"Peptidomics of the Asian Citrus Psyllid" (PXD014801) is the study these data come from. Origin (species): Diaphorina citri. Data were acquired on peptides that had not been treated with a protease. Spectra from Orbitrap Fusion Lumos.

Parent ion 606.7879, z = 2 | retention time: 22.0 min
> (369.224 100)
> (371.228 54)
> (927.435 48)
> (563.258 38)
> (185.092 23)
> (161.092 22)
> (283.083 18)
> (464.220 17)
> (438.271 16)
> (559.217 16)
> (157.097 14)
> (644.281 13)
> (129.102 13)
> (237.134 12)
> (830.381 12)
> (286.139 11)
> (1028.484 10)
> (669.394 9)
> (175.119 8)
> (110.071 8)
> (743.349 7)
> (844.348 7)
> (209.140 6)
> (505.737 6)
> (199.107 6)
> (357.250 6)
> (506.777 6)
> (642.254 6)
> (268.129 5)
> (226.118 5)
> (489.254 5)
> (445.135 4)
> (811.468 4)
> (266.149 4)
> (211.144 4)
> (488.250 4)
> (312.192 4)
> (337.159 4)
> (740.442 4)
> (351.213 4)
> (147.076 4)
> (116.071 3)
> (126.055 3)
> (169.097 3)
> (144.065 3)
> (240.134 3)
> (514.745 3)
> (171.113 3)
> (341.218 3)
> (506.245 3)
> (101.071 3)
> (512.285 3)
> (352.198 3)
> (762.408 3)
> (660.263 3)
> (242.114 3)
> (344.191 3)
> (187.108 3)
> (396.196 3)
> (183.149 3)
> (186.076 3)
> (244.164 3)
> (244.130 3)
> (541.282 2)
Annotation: y1 175.119, y3 369.224, y6 644.281, y7 743.349, y8 830.381, y9 927.435, y9++ 464.220, y10 1028.484, y10++ 514.745, b2 185.092, b3 286.139, b9 844.348, y3-H2O 351.213, y3-NH3 352.198, y10-H2O++ 505.737, b3-H2O 268.129, a2 157.097, int. SV-H2O 169.097, int. PT-CO 171.113, int. SV 187.108, int. PT 199.107, int. PSVCGD 559.217
Top hit: SPTPSVCGDPPR
How sure: 0.99
PTMs: none; Elemental formula: C50H81N15O18S; Calculated mass: 1211.5605 Da; Precursor mass error: +0.6 ppm; Explained intensity: 51%; Backbone bonds with an ion: 7 of 11